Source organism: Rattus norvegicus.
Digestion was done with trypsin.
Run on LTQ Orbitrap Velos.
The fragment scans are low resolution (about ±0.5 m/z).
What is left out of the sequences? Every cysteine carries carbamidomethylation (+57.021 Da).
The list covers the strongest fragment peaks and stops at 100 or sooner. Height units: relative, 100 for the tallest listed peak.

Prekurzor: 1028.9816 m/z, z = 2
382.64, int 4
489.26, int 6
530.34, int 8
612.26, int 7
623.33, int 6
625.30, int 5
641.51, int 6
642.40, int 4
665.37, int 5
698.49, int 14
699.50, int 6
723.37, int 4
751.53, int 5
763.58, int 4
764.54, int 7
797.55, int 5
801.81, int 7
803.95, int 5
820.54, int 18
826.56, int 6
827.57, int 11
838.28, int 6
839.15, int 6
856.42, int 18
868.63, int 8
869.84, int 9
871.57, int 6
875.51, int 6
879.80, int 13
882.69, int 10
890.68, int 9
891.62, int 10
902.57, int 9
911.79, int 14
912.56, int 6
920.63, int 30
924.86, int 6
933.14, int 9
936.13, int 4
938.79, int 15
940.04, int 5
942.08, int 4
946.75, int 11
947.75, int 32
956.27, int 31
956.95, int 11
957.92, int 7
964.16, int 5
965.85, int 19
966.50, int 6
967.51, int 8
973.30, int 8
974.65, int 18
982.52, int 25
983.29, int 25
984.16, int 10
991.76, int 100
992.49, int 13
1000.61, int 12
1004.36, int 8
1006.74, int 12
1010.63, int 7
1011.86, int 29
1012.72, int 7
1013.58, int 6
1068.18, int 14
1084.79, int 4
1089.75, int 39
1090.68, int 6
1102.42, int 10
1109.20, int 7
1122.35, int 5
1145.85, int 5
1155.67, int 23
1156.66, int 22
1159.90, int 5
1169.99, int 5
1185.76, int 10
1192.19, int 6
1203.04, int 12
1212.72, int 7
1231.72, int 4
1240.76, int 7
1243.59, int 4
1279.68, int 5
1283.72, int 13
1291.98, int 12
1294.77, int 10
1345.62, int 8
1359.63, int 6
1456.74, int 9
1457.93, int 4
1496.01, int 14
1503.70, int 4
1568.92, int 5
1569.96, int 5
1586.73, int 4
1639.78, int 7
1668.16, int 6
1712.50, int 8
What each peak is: y6+ = 489.26; b6+ = 698.49; b16++ = 820.54; b7+ = 826.56; y10-H2O+ = 827.57; y11+ = 902.57; b18++ = 920.63; b19++ = 956.27; b20++ = 991.76; y13+ = 1102.42; b10+ = 1155.67; b11+ = 1212.72; y14+ = 1231.72; b12+ = 1283.72; y15+ = 1359.63; b15+ = 1568.92; b15+ isotope = 1569.96; b16+ = 1639.78
Ranking:
1. RLQNGEQEEAGAGDLAAEAAG, confident
Modifications: none | Monoisotopic mass: 2055.9457 Da | Share of listed intensity explained: 28% | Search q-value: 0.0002 | Protein match: Guanylyl cyclase-activating protein 1 (Guca1a, A6JIK4) | Position in protein: 182-202 | Measured neutral mass: 2055.949 Da